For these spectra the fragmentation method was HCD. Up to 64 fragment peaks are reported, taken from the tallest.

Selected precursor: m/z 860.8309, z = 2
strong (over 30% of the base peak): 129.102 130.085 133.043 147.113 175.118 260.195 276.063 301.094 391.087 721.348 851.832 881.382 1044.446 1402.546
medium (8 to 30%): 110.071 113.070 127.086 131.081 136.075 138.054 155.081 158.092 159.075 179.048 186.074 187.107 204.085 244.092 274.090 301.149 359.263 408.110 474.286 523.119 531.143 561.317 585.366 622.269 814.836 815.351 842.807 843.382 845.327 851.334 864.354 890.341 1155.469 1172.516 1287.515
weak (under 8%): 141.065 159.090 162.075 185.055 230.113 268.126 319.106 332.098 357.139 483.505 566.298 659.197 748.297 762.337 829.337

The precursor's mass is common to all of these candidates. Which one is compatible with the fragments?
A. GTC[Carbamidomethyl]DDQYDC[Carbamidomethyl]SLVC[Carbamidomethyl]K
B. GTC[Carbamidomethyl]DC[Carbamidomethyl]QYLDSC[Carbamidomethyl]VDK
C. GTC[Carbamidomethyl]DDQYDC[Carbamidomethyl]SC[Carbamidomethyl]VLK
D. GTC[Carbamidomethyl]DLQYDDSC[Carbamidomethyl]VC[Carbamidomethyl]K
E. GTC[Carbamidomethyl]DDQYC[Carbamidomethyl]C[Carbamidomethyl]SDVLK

E, i.e. GTC[Carbamidomethyl]DDQYC[Carbamidomethyl]C[Carbamidomethyl]SDVLK.

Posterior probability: 99%
Assigned peaks:
  1044.446 y8
  881.382 y7
  133.043 C(cam) immonium
  851.832 precursor-H2O^2
  129.102 y1-H2O
  147.113 y1
  260.195 y2
  276.063 int. C[Carbamidomethyl]D
  391.087 int. C[Carbamidomethyl]DD
  721.348 y6
  301.094 b3-H2O
  130.085 y1-NH3
  1402.546 y11
  561.317 y5
  1287.515 y10
  136.075 Y immonium
  159.075 b2
  131.081 a2
  359.263 y3
  1155.469 y9-NH3
  244.092 int. DQ
  1172.516 y9
  864.354 y7-NH3
  531.143 b5-H2O
  474.286 y4
  319.106 b3
  659.197 b6-H2O
  141.065 b2-H2O